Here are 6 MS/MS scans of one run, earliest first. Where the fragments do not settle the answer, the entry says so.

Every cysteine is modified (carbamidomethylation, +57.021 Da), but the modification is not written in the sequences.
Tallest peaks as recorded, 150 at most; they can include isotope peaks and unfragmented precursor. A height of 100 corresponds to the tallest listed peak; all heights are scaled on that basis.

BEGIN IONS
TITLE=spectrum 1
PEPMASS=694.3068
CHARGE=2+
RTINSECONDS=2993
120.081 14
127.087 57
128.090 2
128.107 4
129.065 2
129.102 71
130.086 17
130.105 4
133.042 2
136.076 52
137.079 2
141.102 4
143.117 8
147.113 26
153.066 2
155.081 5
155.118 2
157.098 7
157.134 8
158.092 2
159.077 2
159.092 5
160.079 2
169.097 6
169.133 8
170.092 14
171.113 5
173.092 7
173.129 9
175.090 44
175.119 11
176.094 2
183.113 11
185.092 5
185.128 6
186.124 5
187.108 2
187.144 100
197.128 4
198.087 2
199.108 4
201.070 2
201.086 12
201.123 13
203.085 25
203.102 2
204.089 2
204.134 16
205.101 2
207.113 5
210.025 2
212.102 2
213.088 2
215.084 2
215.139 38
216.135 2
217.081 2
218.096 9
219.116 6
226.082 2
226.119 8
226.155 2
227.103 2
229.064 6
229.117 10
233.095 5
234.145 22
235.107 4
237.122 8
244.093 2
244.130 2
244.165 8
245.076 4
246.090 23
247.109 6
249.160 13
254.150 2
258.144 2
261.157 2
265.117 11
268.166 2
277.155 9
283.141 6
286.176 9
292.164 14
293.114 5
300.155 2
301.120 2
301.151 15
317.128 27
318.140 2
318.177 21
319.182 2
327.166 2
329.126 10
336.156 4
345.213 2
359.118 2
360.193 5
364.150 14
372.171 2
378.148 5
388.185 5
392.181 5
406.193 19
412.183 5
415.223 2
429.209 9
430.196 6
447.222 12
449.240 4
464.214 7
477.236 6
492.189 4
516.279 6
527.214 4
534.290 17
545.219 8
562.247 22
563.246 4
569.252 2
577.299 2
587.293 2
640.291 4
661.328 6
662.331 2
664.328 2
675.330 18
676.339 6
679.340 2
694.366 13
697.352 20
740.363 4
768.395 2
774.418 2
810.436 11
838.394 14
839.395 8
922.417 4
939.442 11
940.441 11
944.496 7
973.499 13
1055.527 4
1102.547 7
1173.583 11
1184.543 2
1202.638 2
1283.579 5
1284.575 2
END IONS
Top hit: AMNMTYLDENGK isolated at M+1
Estimated confidence: 99%
Modified residues: none
Peak annotations:
- y1-H2O, 129.102
- y1-NH3, 130.086
- y1-H2O M+1, 130.105
- imm Y, 136.076
- imm Y M+1, 137.079
- y1, 147.113
- a2, 175.090
- a2 M+1, 176.094
- y2-H2O, 186.124
- y2-NH3, 187.108
- b2, 203.085
- b2 M+1, 204.089
- y2, 204.134
- y3-NH3, 301.151
- b3, 317.128
- y3, 318.177
- y3 M+1, 319.182
- int(DEN), 359.118
- int(YLD), 392.181
- y4-H2O, 429.209
- y4-NH3, 430.196
- y4, 447.222
- y5-NH3, 545.219
- y5, 562.247
- y5 M+1, 563.246
- y6, 675.330
- y6 M+1, 676.339
- y7, 838.394
- y7 M+1, 839.395
- y8-NH3, 922.417
- y8, 939.442
- y8 M+1, 940.441

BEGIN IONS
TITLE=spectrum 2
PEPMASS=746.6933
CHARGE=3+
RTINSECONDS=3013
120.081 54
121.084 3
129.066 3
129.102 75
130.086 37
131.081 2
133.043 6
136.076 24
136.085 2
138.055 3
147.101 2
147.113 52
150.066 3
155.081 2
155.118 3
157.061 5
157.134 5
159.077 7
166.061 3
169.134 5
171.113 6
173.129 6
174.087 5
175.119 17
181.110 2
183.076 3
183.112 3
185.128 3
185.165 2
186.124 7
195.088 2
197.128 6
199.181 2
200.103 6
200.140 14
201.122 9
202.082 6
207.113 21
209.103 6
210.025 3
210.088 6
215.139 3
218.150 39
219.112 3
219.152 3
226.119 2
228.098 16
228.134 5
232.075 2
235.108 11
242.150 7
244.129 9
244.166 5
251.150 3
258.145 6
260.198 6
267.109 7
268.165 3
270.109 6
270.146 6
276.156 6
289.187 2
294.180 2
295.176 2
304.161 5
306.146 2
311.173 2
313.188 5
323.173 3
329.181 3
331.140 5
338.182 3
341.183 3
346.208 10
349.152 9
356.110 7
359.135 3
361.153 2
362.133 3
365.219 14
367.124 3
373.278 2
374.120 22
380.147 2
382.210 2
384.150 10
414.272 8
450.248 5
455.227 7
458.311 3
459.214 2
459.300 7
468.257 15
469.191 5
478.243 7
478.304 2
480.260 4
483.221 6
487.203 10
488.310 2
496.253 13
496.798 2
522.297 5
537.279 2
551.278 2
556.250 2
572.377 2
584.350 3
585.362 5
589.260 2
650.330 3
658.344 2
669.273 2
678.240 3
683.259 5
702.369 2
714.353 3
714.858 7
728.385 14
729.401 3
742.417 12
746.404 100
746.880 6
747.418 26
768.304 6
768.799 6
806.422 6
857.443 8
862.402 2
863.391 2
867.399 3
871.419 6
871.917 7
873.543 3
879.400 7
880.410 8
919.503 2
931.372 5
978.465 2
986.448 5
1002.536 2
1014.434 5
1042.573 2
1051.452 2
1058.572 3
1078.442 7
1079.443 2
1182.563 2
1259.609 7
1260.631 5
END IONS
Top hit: GTSIHPGNN(deam)VGCGKDYTLFAK isolated at M+1
Estimated confidence: 60%
Next best: GTSIHPGN(deam)NVGCGKDYTLFAK isolated at M+1 (prob. 30%)
Peak annotations (best match):
- imm F, 120.081
- imm F M+1, 121.084
- y1-H2O, 129.102
- y1-NH3, 130.086
- a2, 131.081
- imm C(cam), 133.043
- imm Y, 136.076
- y1, 147.113
- b2, 159.077
- y3++, 183.112
- y2-H2O, 200.140
- y2-NH3, 201.122
- y2, 218.150
- y2 M+1, 219.152
- b3-H2O, 228.098
- int(SIH), 338.182
- b4-H2O, 341.183
- int(DYT-H2O), 362.133
- y3, 365.219
- int(DYT), 380.147
- int(PGNN(deam)), 384.150
- a5, 468.257
- b5-H2O, 478.243
- y4, 478.304
- int(PGNN(deam)V), 483.221
- b5, 496.253
- b12-H2O++, 589.260
- b7, 650.330
- y6, 742.417
- y7, 857.443
- y16-H2O++, 862.402
- y16++, 871.419
- y16++ M+1, 871.917
- b9, 879.400
- b9 M+1, 880.410
- b10, 978.465
- y9, 1042.573
- y11, 1259.609

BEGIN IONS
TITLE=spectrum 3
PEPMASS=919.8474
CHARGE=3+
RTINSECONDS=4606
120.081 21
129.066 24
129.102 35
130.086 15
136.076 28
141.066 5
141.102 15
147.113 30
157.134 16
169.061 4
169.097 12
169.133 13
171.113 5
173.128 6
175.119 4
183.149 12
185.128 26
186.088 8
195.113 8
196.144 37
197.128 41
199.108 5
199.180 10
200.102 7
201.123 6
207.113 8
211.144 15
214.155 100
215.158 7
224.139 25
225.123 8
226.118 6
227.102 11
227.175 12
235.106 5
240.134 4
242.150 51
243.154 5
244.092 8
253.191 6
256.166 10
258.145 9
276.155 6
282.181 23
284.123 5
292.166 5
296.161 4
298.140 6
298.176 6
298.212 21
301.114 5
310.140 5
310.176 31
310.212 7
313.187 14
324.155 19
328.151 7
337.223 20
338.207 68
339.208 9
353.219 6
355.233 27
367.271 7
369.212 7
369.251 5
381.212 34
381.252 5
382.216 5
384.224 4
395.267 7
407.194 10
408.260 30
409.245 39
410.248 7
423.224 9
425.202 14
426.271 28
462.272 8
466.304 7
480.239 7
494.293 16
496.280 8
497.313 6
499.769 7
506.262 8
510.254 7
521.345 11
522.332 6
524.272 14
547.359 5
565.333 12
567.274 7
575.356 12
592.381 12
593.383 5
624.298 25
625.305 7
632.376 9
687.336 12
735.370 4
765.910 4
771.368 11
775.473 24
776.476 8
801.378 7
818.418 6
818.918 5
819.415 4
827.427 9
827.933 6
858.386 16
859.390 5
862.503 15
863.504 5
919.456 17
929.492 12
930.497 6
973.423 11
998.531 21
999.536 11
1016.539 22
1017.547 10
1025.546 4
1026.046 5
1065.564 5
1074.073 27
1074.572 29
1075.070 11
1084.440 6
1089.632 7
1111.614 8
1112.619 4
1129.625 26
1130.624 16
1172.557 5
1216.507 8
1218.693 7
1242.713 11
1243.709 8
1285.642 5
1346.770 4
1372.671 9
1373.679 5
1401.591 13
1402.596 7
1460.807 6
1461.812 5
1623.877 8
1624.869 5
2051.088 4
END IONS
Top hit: QILAIAPPETVYNKENLSPLAIAYK isolated at M+1
Estimated confidence: 99%
Modified residues: none
Peak annotations:
- y1-H2O, 129.102
- y1-NH3, 130.086
- imm Y, 136.076
- int(AP-CO), 141.102
- y1, 147.113
- int(LA-CO), 157.134
- int(AP), 169.097
- int(TV-CO), 173.128
- int(PL-CO), 183.149
- int(LA), 185.128
- int(PP), 195.113
- int(PE-CO), 199.108
- int(IL-CO), 199.180
- int(TV), 201.123
- int(AY-CO), 207.113
- int(PL), 211.144
- a2, 214.155
- a2 M+1, 215.158
- b2-H2O, 224.139
- b2-NH3, 225.123
- int(PE), 227.102
- int(IL), 227.175
- int(AY), 235.106
- int(KE-H2O), 240.134
- b2, 242.150
- b2 M+1, 243.154
- int(EN), 244.092
- int(AIA), 256.166
- int(KE), 258.145
- int(IAP), 282.181
- y2-H2O, 292.166
- int(LSP), 298.176
- int(ILA), 298.212
- int(PET-H2O), 310.140
- y2, 310.176
- int(PPE), 324.155
- int(PET), 328.151
- b3-H2O, 337.223
- b3-NH3, 338.207
- b3-NH3 M+1, 339.208
- int(AIAP), 353.219
- b3, 355.233
- int(SPLA), 369.212
- int(LAIA), 369.251
- y3, 381.212
- y3 M+1, 382.216
- int(PLAI), 395.267
- b4-H2O, 408.260
- b4-NH3, 409.245
- b4-NH3 M+1, 410.248
- int(PPET), 425.202
- b4, 426.271
- int(PLAIA), 466.304
- y4, 494.293
- b5-H2O, 521.345
- b5-NH3, 522.332
- int(PPETV), 524.272
- y5, 565.333
- b6-H2O, 592.381
- b6-H2O M+1, 593.383
- int(PPETVY), 687.336
- y7, 775.473
- y7 M+1, 776.476
- y8, 862.503
- y8 M+1, 863.504
- y18-H2O++, 1016.539
- y18++, 1025.546
- y18++ M+1, 1026.046
- y19-NH3++, 1065.564
- y19++, 1074.073
- y19++ M+1, 1074.572
- y19++ M+2, 1075.070
- y10, 1089.632
- y12, 1346.770
- y13, 1460.807
- y13 M+1, 1461.812
- y14, 1623.877
- y14 M+1, 1624.869

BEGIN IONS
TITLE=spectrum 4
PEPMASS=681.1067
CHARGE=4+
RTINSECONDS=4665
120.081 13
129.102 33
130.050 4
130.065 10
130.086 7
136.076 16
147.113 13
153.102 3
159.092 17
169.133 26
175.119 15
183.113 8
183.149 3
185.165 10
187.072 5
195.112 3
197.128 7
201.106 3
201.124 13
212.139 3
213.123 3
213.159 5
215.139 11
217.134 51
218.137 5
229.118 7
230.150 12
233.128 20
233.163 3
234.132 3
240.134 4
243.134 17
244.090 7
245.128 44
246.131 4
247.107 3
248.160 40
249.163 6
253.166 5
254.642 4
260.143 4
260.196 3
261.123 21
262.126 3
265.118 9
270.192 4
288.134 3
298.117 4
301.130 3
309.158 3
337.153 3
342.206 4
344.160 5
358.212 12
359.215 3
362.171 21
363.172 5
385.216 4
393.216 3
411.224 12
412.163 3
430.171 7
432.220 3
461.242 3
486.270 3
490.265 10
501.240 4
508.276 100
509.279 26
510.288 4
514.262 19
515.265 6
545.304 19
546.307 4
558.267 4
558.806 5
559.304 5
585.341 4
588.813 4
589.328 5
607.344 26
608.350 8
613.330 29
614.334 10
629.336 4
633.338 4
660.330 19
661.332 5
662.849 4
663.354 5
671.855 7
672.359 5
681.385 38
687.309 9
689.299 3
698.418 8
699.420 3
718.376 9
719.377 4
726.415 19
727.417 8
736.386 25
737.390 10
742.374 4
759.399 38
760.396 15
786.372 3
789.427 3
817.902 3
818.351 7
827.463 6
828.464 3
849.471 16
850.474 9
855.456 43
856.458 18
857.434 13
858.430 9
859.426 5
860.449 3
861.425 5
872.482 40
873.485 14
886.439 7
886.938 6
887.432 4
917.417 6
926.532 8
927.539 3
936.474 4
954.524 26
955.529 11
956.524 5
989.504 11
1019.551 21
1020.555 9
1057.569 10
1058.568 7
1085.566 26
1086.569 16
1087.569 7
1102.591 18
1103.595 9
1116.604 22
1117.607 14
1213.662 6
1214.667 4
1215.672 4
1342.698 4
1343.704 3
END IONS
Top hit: IRDEVIEVMKEWGGEVIEVPYTK isolated at M+2
Estimated confidence: 99%
Modified residues: none
Peak annotations:
- y1-H2O, 129.102
- y1-NH3, 130.086
- imm Y, 136.076
- y1, 147.113
- imm W, 159.092
- int(VP-CO), 169.133
- int(VI-CO), 185.165
- int(GE), 187.072
- int(VP), 197.128
- int(EV-CO), 201.124
- int(VI), 213.159
- int(IE-CO), 215.139
- int(EV), 229.118
- y2-H2O, 230.150
- int(PY-CO), 233.128
- int(PY-CO) M+1, 234.132
- int(IE), 243.134
- int(GGE), 244.090
- int(YT-H2O), 247.107
- y2, 248.160
- y2 M+1, 249.163
- b2-NH3, 253.166
- y4++, 254.642
- int(MK), 260.143
- int(PY), 261.123
- int(PY) M+1, 262.126
- int(YT), 265.118
- b2, 270.192
- int(WGG), 301.130
- int(PYT-H2O), 344.160
- int(PYT), 362.171
- int(PYT) M+1, 363.172
- b3, 385.216
- y3-H2O, 393.216
- y3, 411.224
- int(EWGG), 430.171
- int(VPYT), 461.242
- a4, 486.270
- y4-H2O, 490.265
- y4, 508.276
- y4 M+1, 509.279
- b4, 514.262
- b4 M+1, 515.265
- y10-H2O++, 558.806
- y10-H2O++ M+1, 559.304
- y5-H2O, 589.328
- y5, 607.344
- y5 M+1, 608.350
- b5, 613.330
- b5 M+1, 614.334
- b11-H2O++, 662.849
- b11-H2O++ M+1, 663.354
- b11++, 671.855
- b11++ M+1, 672.359
- a6, 698.418
- a6 M+1, 699.420
- y6-H2O, 718.376
- y6-H2O M+1, 719.377
- b6, 726.415
- b6 M+1, 727.417
- y6, 736.386
- y6 M+1, 737.390
- a7, 827.463
- a7 M+1, 828.464
- y7, 849.471
- y7 M+1, 850.474
- b7, 855.456
- b7 M+1, 856.458
- b15++, 886.439
- b15++ M+1, 886.938
- b15++ M+2, 887.432
- a8, 926.532
- a8 M+1, 927.539
- b8, 954.524
- b8 M+1, 955.529
- b8 M+2, 956.524
- a9, 1057.569
- a9 M+1, 1058.568
- b9, 1085.566
- b9 M+1, 1086.569
- b9 M+2, 1087.569
- b10, 1213.662
- b10 M+1, 1214.667
- b10 M+2, 1215.672
- b11, 1342.698
- b11 M+1, 1343.704

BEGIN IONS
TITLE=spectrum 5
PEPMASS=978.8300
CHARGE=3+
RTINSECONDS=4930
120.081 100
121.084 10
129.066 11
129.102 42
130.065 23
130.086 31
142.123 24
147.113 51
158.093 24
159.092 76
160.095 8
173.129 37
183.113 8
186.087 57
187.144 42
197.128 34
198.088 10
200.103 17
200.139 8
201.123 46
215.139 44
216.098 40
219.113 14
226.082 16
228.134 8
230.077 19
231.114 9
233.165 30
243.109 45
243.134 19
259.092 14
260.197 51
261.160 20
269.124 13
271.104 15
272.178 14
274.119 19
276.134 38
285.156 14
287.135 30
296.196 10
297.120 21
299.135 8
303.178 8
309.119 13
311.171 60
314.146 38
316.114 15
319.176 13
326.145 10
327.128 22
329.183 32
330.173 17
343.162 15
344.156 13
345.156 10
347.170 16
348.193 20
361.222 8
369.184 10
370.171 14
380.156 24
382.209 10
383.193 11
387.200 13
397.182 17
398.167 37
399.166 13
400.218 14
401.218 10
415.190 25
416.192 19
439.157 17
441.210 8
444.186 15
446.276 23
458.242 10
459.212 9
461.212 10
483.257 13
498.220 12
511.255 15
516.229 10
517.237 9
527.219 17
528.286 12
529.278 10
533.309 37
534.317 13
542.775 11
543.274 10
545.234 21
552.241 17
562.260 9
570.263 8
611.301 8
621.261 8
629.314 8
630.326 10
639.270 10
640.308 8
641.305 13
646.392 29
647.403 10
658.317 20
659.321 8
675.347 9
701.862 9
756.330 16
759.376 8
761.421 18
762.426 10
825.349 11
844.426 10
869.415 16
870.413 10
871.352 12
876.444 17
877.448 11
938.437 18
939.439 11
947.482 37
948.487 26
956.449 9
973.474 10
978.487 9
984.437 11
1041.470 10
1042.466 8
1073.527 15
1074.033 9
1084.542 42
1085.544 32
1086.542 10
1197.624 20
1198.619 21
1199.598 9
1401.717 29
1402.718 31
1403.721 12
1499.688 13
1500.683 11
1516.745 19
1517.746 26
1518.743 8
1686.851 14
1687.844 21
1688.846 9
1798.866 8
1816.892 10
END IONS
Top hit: ITNAGAFISLEEGIDGFLHADDISWIK isolated at M+2
Estimated confidence: 99%
Modified residues: none
Peak annotations:
- imm F, 120.081
- imm F M+1, 121.084
- y1-H2O, 129.102
- y1-NH3, 130.086
- y1, 147.113
- imm W, 159.092
- imm W M+1, 160.095
- a2, 187.144
- b2-H2O, 197.128
- int(AGA), 200.103
- b2, 215.139
- int(NAG), 243.109
- y2, 260.197
- int(TNA-H2O), 269.124
- int(GAF), 276.134
- int(TNA), 287.135
- b3-H2O, 311.171
- int(NAGA), 314.146
- int(EEG), 316.114
- b3, 329.183
- int(GIDG), 343.162
- int(TNAG), 344.156
- int(AGAF), 347.170
- int(FIS), 348.193
- b4-H2O, 382.209
- b4-NH3, 383.193
- int(ISW), 387.200
- b4, 400.218
- int(HADD), 439.157
- y3, 446.276
- int(SLEE), 459.212
- b6-NH3, 511.255
- y4, 533.309
- y4 M+1, 534.317
- y9++, 542.775
- y9++ M+1, 543.274
- y5, 646.392
- b7-NH3, 658.317
- b7-NH3 M+1, 659.321
- b7, 675.347
- y6, 761.421
- y6 M+1, 762.426
- y7, 876.444
- y7 M+1, 877.448
- y8, 947.482
- y8 M+1, 948.487
- y9, 1084.542
- y9 M+1, 1085.544
- y9 M+2, 1086.542
- y10, 1197.624
- y10 M+1, 1198.619
- y12, 1401.717
- y12 M+1, 1402.718
- y12 M+2, 1403.721
- y13, 1516.745
- y13 M+1, 1517.746
- y13 M+2, 1518.743
- y15, 1686.851
- y15 M+1, 1687.844
- y15 M+2, 1688.846
- y16-NH3, 1798.866

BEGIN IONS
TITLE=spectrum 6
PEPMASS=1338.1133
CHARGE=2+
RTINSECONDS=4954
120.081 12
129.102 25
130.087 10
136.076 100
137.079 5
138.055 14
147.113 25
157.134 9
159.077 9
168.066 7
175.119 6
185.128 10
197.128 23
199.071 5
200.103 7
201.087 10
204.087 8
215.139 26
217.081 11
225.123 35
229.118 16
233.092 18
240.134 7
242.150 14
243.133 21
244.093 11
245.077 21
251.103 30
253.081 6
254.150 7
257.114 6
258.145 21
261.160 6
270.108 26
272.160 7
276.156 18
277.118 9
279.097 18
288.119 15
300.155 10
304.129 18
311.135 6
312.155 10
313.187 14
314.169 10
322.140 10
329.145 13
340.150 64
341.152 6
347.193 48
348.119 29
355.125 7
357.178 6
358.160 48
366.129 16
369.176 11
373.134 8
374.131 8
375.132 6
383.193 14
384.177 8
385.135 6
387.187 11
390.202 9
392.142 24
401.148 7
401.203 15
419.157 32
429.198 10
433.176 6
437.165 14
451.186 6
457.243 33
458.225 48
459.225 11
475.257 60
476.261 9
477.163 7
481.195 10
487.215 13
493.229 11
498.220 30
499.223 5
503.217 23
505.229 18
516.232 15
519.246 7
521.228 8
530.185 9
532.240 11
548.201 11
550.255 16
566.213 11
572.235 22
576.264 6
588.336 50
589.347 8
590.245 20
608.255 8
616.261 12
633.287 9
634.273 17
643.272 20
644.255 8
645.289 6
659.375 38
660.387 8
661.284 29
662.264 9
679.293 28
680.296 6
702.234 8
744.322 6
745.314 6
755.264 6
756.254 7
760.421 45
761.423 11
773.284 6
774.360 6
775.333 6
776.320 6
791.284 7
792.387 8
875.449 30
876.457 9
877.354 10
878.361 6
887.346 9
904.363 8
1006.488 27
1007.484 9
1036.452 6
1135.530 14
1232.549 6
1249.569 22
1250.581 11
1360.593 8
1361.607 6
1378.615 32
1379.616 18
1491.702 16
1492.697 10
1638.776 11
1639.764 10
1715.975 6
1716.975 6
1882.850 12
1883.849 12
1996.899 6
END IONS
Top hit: ELDYSAIDEFIENEMDTAIQAEK isolated at M+1
Estimated confidence: 99%
Modified residues: none
Peak annotations:
- imm F, 120.081
- y1-H2O, 129.102
- y1-NH3, 130.087
- imm Y, 136.076
- imm Y M+1, 137.079
- y1, 147.113
- int(AI-CO), 157.134
- int(SA), 159.077
- int(AI), 185.128
- int(DT-H2O), 199.071
- int(QA), 200.103
- int(AE), 201.087
- a2, 215.139
- int(DT), 217.081
- b2-H2O, 225.123
- int(LD), 229.118
- int(YS-H2O), 233.092
- int(IQ), 242.150
- b2, 243.133
- int(EN), 244.093
- int(DE), 245.077
- int(YS), 251.103
- int(SAI-H2O), 254.150
- y2-H2O, 258.145
- int(FI), 261.160
- int(DTA-H2O), 270.108
- int(SAI), 272.160
- y2, 276.156
- int(EF), 277.118
- int(DY), 279.097
- int(DTA), 288.119
- int(AID), 300.155
- int(YSA-H2O), 304.129
- int(QAE-H2O), 311.135
- int(AIQ), 313.187
- int(YSA), 322.140
- int(QAE), 329.145
- b3-H2O, 340.150
- b3-H2O M+1, 341.152
- y3, 347.193
- int(DYS-H2O), 348.119
- int(ENE-H2O), 355.125
- int(IEN), 357.178
- b3, 358.160
- int(DYS), 366.129
- int(ENE), 373.134
- int(NEM), 375.132
- int(SAID), 387.187
- int(EFI), 390.202
- int(DTAI), 401.203
- int(MDTA), 419.157
- int(AIDE), 429.198
- int(DYSA), 437.165
- y4-H2O, 457.243
- y4-NH3, 458.225
- y4-NH3 M+1, 459.225
- y4, 475.257
- y4 M+1, 476.261
- int(EMDT), 477.163
- a4, 493.229
- b4-H2O, 503.217
- int(IDEF), 505.229
- int(EFIE), 519.246
- b4, 521.228
- y5, 588.336
- b5-H2O, 590.245
- b5, 608.255
- y6, 659.375
- b6-H2O, 661.284
- b6, 679.293
- b6 M+1, 680.296
- y7, 760.421
- y7 M+1, 761.423
- b7-H2O, 774.360
- b7, 792.387
- y8, 875.449
- y8 M+1, 876.457
- y9, 1006.488
- y9 M+1, 1007.484
- b9, 1036.452
- y10, 1135.530
- y11-NH3, 1232.549
- y11, 1249.569
- y11 M+1, 1250.581
- y12-H2O, 1360.593
- y12-H2O M+1, 1361.607
- y12, 1378.615
- y12 M+1, 1379.616
- y13, 1491.702
- y13 M+1, 1492.697
- y14, 1638.776
- y16, 1882.850
- y16 M+1, 1883.849

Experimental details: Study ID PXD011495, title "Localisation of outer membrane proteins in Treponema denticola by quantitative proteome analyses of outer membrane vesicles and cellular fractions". The sample is from Treponema denticola ATCC 35405. Experimental condition: strain: ATCC 35405. The sample was digested using trypsin. Mass spectrometer used: Q Exactive.